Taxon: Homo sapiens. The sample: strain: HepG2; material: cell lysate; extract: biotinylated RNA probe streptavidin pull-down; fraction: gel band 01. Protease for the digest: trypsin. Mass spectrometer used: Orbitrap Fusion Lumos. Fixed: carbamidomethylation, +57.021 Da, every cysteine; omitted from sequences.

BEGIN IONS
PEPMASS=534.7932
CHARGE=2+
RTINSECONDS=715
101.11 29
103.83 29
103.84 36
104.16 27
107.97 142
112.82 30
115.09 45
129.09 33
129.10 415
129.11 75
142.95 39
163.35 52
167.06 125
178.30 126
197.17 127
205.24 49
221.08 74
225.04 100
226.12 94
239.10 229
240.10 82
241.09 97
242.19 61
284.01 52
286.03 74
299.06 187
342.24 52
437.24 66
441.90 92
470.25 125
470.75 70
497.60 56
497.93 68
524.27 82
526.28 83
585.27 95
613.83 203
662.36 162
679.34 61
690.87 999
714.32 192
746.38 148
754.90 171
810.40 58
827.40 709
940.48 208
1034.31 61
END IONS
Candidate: KILEDAHSR
Confidence in the match: 99%
Modified residues: none | Elemental formula: C45H77N15O15 | Monoisotopic mass: 1067.5724 Da | Precursor error: -0.5 ppm | Matched intensity: 27% | Neutral mass: 1067.572 Da | Residues the ladder does not order: A6-R9
Ions assigned:
  470.25 y4
  585.27 y5
  714.32 y6
  827.40 y7
  940.48 y8
  470.75 y8(2+)
  242.19 b2
  101.11 a1
  526.28 parent-NH3(2+)
  129.11 immonium R